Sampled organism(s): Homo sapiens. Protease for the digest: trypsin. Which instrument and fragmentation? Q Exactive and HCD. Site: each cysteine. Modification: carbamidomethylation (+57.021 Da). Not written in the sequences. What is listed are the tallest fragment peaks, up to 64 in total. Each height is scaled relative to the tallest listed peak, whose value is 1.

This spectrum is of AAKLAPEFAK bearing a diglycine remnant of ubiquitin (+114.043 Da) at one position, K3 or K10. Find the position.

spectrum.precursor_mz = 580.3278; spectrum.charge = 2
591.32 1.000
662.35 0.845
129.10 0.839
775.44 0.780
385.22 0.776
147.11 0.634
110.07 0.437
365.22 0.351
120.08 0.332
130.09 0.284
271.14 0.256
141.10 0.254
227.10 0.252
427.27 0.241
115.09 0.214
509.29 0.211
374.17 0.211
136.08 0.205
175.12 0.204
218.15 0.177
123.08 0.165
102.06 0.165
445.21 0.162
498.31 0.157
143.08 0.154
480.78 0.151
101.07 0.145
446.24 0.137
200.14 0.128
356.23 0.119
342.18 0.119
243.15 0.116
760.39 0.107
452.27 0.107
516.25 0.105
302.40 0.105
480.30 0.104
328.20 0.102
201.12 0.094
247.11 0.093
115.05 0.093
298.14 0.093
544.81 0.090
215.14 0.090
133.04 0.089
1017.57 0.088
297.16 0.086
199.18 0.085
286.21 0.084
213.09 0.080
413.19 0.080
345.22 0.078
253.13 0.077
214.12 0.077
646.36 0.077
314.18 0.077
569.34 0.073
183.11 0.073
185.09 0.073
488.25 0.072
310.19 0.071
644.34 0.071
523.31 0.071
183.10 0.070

Modified at K3: AAK[GG]LAPEFAK. The fragment evidence, y(5)+ at 591.32, y(6)+ at 662.35 and y(7)+ at 775.44, agrees with K3 but not with K10.

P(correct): 0.99
Annotated peaks: 102.06 is immonium E, 115.09 is a(2)+, 120.08 is immonium F, 129.10 is y(1)-H2O+, 130.09 is y(1)-NH3+, 143.08 is b(2)+, 147.11 is y(1)+, 200.14 is y(2)-H2O+, 201.12 is y(2)-NH3+, 218.15 is y(2)+, 227.10 is internal PE, 298.14 is internal APE, 314.18 is internal AK[GG], 356.23 is internal K[GG]L, 365.22 is y(3)+, 374.17 is internal PEF, 385.22 is b(3)+, 427.27 is internal AK[GG]L, 445.21 is internal APEF, 480.30 is b(4)-H2O+, 498.31 is b(4)+, 509.29 is y(8)++, 544.81 is y(9)++, 569.34 is b(5)+, 591.32 is y(5)+, 644.34 is y(6)-H2O+, 662.35 is y(6)+, 775.44 is y(7)+, 1017.57 is y(8)+